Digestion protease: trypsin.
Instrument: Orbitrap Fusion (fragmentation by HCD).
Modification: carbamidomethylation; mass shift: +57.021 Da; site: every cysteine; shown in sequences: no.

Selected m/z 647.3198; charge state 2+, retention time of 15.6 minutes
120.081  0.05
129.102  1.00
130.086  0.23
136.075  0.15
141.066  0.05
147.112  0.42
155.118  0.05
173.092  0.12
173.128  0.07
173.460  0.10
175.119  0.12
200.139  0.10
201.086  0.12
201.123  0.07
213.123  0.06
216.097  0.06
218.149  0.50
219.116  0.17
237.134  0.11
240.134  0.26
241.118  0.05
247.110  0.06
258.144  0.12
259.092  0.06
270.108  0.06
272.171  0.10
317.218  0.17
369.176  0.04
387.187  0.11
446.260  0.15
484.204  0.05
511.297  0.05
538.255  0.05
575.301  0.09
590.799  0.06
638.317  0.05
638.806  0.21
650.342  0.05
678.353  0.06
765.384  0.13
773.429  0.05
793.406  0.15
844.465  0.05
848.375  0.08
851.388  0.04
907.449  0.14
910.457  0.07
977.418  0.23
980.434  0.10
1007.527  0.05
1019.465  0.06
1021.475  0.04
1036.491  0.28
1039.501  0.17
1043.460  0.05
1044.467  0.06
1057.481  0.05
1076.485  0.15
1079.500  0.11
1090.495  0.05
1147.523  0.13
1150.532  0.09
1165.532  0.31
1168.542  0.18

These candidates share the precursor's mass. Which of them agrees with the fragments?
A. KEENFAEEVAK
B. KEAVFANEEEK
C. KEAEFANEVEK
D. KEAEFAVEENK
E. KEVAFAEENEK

Best fit: A
Matches among the b and y ions: 15 for A, 5 for B, 5 for C, 5 for D and 5 for E.

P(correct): 99%
Peak annotations: 129.10 is y1-H2O | 218.15 is y2 | 147.11 is y1 | 1165.53 is y10 | 1036.49 is y9 | 240.13 is b2-H2O | 130.09 is y1-NH3 | 977.42 is b8 | 638.81 is p-NH3++ | 317.22 is y3 | 446.26 is y4 | 793.41 is y7 | 1076.49 is b9 | 907.45 is y8 | 1147.52 is b10 | 201.09 is AE internal | 258.14 is b2 | 173.09 is AE-CO internal | 387.19 is b3 | 200.14 is y2-H2O | 575.30 is y5 | 848.38 is b7 | 201.12 is y2-NH3 | 259.09 is EE internal | 1019.47 is y9-NH3 | 241.12 is b2-NH3 | 638.32 is p-H2O++ | 120.08 is Imm-F | 484.20 is b4-NH3 | 369.18 is b3-H2O